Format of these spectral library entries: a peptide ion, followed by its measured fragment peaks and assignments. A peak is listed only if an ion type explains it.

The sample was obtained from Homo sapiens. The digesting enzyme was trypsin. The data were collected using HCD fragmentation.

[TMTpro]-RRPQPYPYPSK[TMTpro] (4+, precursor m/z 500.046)
136.075 / 1292 (Imm-Y); 157.097 / 1162 (int PS-CO); 185.092 / 550 (int PS); 233.128 / 1586 (int PY-CO); 261.123 / 342 (int PY)
281.514 / 1301 (b4^3); 305.217 / 620 (whole tag); 313.866 / 2279 (b5^3); 318.207 / 2718 (y3^2); 368.220 / 9751 (b6^3)
400.571 / 9999 (b7^3); 413.255 / 1738 (b4-NH3^2); 421.767 / 1202 (b4^2); 451.321 / 4684 (y1); 454.926 / 675 (b8^3)
455.261 / 794 (b8^3 13C); 461.782 / 845 (b5-NH3^2); 470.296 / 1397 (b5^2); 520.342 / 707 (y2-H2O); 538.350 / 8314 (y2)
543.312 / 2465 (b6-NH3^2); 551.825 / 9235 (b6^2); 591.838 / 1258 (b7-NH3^2); 600.353 / 2485 (b7^2); 617.394 / 970 (y3-H2O)
635.405 / 9581 (y3); 673.369 / 603 (b8-NH3^2); 673.871 / 929 (b8-NH3^2 13C); 681.883 / 3080 (b8^2); 682.384 / 3742 (b8^2 13C)
798.471 / 524 (y4)
Posterior probability: 0.99

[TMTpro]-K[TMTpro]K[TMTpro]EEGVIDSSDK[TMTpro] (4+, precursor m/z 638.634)
175.071 / 823 (int SS); 305.216 / 2987 (whole tag); 451.322 / 9196 (y1); 476.641 / 1970 (b4^3); 495.648 / 4403 (b5^3)
528.672 / 5987 (b6^3); 566.351 / 5806 (y2); 604.708 / 6435 (b8^3); 633.720 / 1222 (b9^3); 634.384 / 2224 (p-NH3^4)
653.380 / 4971 (y3); 701.070 / 1181 (b11^3); 740.412 / 9999 (y4); 742.969 / 1818 (b5^2); 855.439 / 8826 (y5)
906.559 / 2518 (b8^2); 968.523 / 4061 (y6); 1051.103 / 1523 (b11^2); 1124.612 / 1654 (y8)
Posterior probability: 0.99

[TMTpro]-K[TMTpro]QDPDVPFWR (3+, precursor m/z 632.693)
120.081 / 426 (Imm-F); 158.092 / 356 (y1-NH3); 159.091 / 1054 (Imm-W); 175.119 / 2464 (y1); 213.087 / 386 (int DP)
217.133 / 309 (int PF-CO); 245.128 / 601 (int PF); 305.215 / 468 (whole tag); 312.155 / 248 (int PDV); 344.172 / 739 (y2-NH3)
361.198 / 365 (y2); 369.263 / 253 (b1^2); 431.208 / 253 (int PFW); 490.806 / 3091 (b3^2); 588.291 / 1274 (y4-NH3)
596.845 / 2514 (b5^2); 605.318 / 2214 (y4); 646.379 / 951 (b6^2); 687.363 / 403 (y5-NH3); 704.386 / 9911 (y5)
899.440 / 354 (y7-NH3); 916.465 / 9999 (y7); 1159.549 / 375 (y9)
Posterior probability: 0.99

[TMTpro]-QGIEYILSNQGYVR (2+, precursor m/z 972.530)
136.076 / 4035 (Imm-Y); 158.092 / 1608 (y1-NH3); 175.119 / 9999 (y1); 257.161 / 1468 (y2-NH3); 274.187 / 1035 (y2)
305.216 / 3623 (whole tag); 405.280 / 3717 (a1); 433.274 / 7978 (b1); 490.296 / 5606 (b2); 494.271 / 2450 (y4)
575.385 / 2952 (a3); 603.379 / 4499 (b3); 605.304 / 958 (y5-NH3); 622.332 / 1589 (y5); 719.346 / 1346 (y6-NH3)
732.422 / 6356 (b4); 736.373 / 1727 (y6); 823.403 / 3330 (y7); 867.489 / 926 (a5); 895.484 / 5947 (b5)
936.489 / 3058 (y8); 964.021 / 1691 (p-NH3^2); 964.519 / 3537 (p-NH3^2 13C); 1008.570 / 4258 (b6); 1009.573 / 4915 (b6 13C)
1049.574 / 2370 (y9); 1121.658 / 1939 (b7); 1212.637 / 4311 (y10); 1341.681 / 2579 (y11); 1511.784 / 1948 (y13)
Posterior probability: 0.99

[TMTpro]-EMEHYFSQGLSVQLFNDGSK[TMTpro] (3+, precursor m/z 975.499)
110.071 / 9999 (Imm-H); 120.081 / 3223 (Imm-F); 136.076 / 4816 (Imm-Y); 305.215 / 4870 (whole tag); 416.203 / 9246 (b4^2)
416.706 / 9517 (b4^2 13C); 434.259 / 2012 (b1); 451.321 / 7957 (y1); 497.734 / 3256 (b5^2); 538.351 / 2224 (y2)
571.266 / 1456 (b6^2); 595.376 / 7626 (y3); 605.780 / 1485 (b7-H2O^2); 614.784 / 1517 (b7^2); 615.290 / 2190 (b7^2 13C)
694.344 / 8084 (b3); 707.327 / 2819 (b9^2); 710.399 / 2875 (y4); 798.882 / 4180 (b11-NH3^2); 799.382 / 5310 (b11-NH3^2 13C)
824.445 / 3533 (y5); 831.398 / 4879 (b4); 848.409 / 1947 (b12-NH3^2); 971.517 / 3912 (y6); 972.514 / 4439 (y6 13C)
994.461 / 1970 (b5); 1084.585 / 1950 (y7)
Posterior probability: 0.99